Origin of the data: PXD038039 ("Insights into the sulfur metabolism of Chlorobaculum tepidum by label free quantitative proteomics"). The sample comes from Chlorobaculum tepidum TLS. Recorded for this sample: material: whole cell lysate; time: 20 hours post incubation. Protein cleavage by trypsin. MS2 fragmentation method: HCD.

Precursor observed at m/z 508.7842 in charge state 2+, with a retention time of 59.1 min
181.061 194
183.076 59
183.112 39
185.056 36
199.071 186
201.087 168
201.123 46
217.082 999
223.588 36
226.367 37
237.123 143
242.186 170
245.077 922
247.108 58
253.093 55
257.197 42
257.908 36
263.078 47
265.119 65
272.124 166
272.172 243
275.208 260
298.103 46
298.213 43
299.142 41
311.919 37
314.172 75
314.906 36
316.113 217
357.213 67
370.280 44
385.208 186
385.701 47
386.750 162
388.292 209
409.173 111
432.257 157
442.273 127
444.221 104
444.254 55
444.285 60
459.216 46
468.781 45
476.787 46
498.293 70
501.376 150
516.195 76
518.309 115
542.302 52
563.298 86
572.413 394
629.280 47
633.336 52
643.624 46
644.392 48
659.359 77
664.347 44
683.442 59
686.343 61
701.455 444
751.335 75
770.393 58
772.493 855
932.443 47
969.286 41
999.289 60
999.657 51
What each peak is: 275.208 = y2, 388.292 = y3, 501.376 = y4, 572.413 = y5, 701.455 = y6, 772.493 = y7, 386.750 = y7^2+, 245.077 = b2, 316.113 = b3, 516.195 = b5, 629.280 = b6, 257.197 = y2-H2O, 370.280 = y3-H2O, 683.442 = y6-H2O, 298.103 = b3-H2O, 217.082 = a2, 183.076 = int(EA-H2O), 201.087 = int(EA), 242.186 = int(LK), 272.124 = int(AEA), 298.213 = int(AIL), 314.172 = int(EAI), 385.208 = int(AEAI)
Ranking: {"DEAEAILKK": 0.99}
Modifications: none
Calculated monoisotopic mass: 1015.5550 Da
Mass error: -1.1 ppm
Taxon: Chlorobaculum tepidum